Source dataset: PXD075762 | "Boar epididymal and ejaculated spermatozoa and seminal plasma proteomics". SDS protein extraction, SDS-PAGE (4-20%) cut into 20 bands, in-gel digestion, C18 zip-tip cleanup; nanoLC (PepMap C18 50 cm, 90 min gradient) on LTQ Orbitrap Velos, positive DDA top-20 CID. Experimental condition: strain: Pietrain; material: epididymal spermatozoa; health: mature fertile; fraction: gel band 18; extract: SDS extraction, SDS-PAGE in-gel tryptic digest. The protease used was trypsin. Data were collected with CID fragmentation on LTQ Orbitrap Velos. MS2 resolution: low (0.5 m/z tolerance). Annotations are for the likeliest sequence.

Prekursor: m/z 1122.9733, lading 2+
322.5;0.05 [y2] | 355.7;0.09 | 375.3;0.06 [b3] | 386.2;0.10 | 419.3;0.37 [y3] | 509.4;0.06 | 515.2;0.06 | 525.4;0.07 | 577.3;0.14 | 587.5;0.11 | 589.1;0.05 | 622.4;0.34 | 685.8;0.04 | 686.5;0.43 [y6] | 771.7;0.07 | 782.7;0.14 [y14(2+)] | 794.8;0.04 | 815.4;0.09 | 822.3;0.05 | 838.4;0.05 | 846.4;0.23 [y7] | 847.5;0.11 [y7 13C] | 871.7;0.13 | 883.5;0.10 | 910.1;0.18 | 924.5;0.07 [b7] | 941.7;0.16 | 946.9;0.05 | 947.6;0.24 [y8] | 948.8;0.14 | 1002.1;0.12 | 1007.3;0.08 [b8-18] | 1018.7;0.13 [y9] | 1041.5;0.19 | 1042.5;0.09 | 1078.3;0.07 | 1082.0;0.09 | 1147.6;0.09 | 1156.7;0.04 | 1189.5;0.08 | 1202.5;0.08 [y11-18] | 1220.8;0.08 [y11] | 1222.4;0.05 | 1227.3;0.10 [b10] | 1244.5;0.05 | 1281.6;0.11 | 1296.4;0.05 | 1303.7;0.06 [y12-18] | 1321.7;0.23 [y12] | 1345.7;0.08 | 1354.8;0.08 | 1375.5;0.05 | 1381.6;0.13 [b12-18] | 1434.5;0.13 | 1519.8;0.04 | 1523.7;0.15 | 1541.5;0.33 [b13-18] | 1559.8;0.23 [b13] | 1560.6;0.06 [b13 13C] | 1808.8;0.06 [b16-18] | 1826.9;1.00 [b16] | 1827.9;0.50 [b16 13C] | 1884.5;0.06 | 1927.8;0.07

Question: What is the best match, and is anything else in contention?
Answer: {"DC[Carbamidomethyl]VFC[Carbamidomethyl]ELTDSATC[Carbamidomethyl]PGIPM[Oxidation]R": "99%"}

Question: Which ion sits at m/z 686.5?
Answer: The peak at m/z 686.5 comes from y6, that is, the last 6 residues (PGIPMR), charge 1+.

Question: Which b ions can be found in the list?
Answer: b3, b7, b10, b13 and b16.